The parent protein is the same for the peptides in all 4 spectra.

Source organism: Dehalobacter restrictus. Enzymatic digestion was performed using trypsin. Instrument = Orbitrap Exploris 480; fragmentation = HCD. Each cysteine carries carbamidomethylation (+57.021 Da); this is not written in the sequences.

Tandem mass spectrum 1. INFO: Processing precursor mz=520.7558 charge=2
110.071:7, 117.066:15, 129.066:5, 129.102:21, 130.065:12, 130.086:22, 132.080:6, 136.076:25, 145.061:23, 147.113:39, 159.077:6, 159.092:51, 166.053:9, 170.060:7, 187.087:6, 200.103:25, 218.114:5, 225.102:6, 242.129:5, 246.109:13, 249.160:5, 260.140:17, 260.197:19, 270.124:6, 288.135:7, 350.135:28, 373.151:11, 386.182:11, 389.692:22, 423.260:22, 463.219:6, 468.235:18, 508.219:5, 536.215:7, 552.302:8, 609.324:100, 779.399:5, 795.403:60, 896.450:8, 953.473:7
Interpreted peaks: {"147.113": "y1 +K", "260.197": "y2 +L", "423.260": "y3 +Y", "552.302": "y4 +E", "609.324": "y5 +G", "795.403": "y6 +W", "896.450": "y7 +T", "953.473": "y8 +G", "145.061": "b2 +SG", "246.109": "b3 +T", "129.102": "y1-H2O", "130.086": "y1-NH3", "389.692": "y6-NH3 2+", "468.235": "y8-H2O 2+", "117.066": "a2", "218.114": "a3", "159.077": "internal GT", "260.140": "internal TW-CO", "270.124": "internal TW-H2O", "288.135": "internal TW", "350.135": "internal GEY", "373.151": "internal WGE", "463.219": "internal GEYL", "536.215": "internal WGEY", "136.076": "imm. Y", "159.092": "imm. W"}
ID: SGTWGEYLK (confidence 99%)

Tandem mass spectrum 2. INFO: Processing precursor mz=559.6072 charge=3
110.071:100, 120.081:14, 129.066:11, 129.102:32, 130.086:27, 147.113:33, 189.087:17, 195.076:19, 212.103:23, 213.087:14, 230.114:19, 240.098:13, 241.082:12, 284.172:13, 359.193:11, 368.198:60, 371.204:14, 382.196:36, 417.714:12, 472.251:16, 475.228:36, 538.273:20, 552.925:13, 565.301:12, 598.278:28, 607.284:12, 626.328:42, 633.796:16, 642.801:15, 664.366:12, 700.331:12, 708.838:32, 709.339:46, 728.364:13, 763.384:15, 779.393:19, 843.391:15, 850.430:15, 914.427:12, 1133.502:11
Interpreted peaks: {"147.113": "y1 +K", "565.301": "y5", "728.364": "y6 +Y", "843.391": "y7 +D", "914.427": "y8 +A", "472.251": "b4", "626.328": "b6 +PG", "763.384": "b7 +H", "382.196": "b7 2+", "417.714": "b8 2+ +A", "475.228": "b9 2+ +D", "607.284": "b11 2+ +YT", "642.801": "b12 2+ +A", "129.102": "y1-H2O", "130.086": "y1-NH3", "664.366": "y6-CH4SO", "779.393": "y7-CH4SO", "850.430": "y8-CH4SO", "598.278": "b11-H2O 2+", "633.796": "b12-H2O 2+", "189.087": "a2", "538.273": "parent-CH4SO 3+", "110.071": "imm. H"}
ID: DTVRPGHADYTAM[Oxidation]VK (confidence 99%)

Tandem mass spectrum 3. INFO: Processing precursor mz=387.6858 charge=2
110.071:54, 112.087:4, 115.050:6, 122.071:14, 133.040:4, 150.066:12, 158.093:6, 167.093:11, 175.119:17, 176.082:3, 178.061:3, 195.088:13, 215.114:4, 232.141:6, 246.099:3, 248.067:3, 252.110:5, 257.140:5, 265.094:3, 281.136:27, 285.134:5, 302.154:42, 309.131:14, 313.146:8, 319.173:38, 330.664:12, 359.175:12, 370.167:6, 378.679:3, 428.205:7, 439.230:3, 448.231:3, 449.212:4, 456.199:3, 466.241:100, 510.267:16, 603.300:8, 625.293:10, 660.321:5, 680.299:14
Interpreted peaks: {"175.119": "y1 +R", "232.141": "y2 +G", "319.173": "y3 +S", "466.241": "y4 +F", "603.300": "y5 +H", "302.154": "y5 2+", "660.321": "y6 +G", "330.664": "y6 2+", "359.175": "y7 2+ +G", "115.050": "b2 +GG", "309.131": "b4 +GH", "456.199": "b5 +F", "158.093": "y1-NH3", "215.114": "y2-NH3", "448.231": "y4-H2O", "449.212": "y4-NH3", "281.136": "a4", "428.205": "a5", "378.679": "parent-H2O 2+", "167.093": "internal GH-CO", "195.088": "internal GH", "252.110": "internal GGH", "257.140": "internal HF-CO", "285.134": "internal HF", "110.071": "imm. H", "112.087": "imm. R-NH3"}
ID: GGGHFSGR (confidence 99%)

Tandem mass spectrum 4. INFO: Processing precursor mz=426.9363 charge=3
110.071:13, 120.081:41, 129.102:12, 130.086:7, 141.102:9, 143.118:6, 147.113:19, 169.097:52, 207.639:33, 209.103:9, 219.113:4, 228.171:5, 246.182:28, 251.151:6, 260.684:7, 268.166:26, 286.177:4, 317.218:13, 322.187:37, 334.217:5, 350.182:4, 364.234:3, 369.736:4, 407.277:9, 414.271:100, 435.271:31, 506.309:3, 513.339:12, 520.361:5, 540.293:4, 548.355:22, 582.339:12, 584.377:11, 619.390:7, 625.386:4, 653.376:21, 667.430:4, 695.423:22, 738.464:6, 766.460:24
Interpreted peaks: {"147.113": "y1 +K", "246.182": "y2 +V", "317.218": "y3 +A", "414.271": "y4 +P", "207.639": "y4 2+", "513.339": "y5 +V", "584.377": "y6 +A", "322.187": "b3 +IAH", "435.271": "b4 +L", "548.355": "b5 +L", "695.423": "b6 +F", "766.460": "b7 +A", "129.102": "y1-H2O", "130.086": "y1-NH3", "228.171": "y2-H2O", "407.277": "a4", "520.361": "a5", "667.430": "a6", "738.464": "a7", "141.102": "internal PA-CO", "169.097": "internal PA", "209.103": "internal AH", "219.113": "internal FA", "251.151": "internal HL", "268.166": "internal AVP", "364.234": "internal HLL", "110.071": "imm. H", "120.081": "imm. F"}
ID: IAHLLFAVPAVK (confidence 99%)

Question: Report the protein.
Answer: Chorismate synthase (aroC, A0A857DFM8).

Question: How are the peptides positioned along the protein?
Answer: SGTWGEYLK (2-10), DTVRPGHADYTAMVK (99-113), GGGHFSGR (122-129), IAHLLFAVPAVK (237-248).

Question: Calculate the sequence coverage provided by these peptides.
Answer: A total of 44 of 366 residues (12%).